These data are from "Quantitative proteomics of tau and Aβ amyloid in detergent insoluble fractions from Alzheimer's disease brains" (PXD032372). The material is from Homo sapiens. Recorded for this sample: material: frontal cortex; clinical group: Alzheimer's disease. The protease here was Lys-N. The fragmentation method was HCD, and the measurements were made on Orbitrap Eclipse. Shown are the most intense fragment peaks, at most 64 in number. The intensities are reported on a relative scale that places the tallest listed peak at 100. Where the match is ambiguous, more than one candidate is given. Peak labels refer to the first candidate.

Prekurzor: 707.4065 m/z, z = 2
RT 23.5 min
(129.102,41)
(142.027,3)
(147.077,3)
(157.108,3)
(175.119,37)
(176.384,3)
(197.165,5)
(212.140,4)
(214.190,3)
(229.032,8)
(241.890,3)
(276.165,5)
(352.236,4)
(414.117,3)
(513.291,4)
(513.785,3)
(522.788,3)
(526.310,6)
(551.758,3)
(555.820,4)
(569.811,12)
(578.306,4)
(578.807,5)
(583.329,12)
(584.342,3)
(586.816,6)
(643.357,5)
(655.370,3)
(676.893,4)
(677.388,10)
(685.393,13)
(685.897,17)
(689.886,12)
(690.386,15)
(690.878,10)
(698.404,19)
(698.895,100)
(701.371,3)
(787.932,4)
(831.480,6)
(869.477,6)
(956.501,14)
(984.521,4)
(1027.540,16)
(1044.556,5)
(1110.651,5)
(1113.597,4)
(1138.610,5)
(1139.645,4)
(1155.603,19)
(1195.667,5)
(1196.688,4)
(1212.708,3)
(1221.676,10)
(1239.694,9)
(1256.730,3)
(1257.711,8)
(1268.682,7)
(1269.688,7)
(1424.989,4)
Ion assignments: 175.119 = y1 | 276.165 = y2 | 526.310 = y4 | 583.329 = y5 | 1044.556 = y9 | 522.788 = y9++ | 586.816 = y10++ | 643.357 = y11++ | 831.480 = b7 | 513.291 = b9++ | 1239.694 = b11 | 157.108 = y1-H2O | 869.477 = y7-NH3 | 956.501 = y8-NH3 | 1027.540 = y9-NH3 | 513.785 = y9-H2O++ | 1155.603 = y10-NH3 | 578.306 = y10-NH3++ | 1268.682 = y11-NH3 | 352.236 = b3-H2O | 1221.676 = b11-H2O | 214.190 = a2 | 698.404 = parent-H2O++ | 698.895 = parent-NH3++ | 578.807 = y10-NH3++ iso1 | 1269.688 = y11-NH3 iso1
Matches:
1) KIQASFRGHITR [99%]
Modifications: none | Calculated mass: 1412.8001 Da | Precursor error: -1.1 ppm | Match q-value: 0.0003 | Source protein: Neuromodulin (GAP43, P17677) | Location: 37-48 | Measured neutral mass: 1412.798 Da | Stretches of unproven order: A4-R7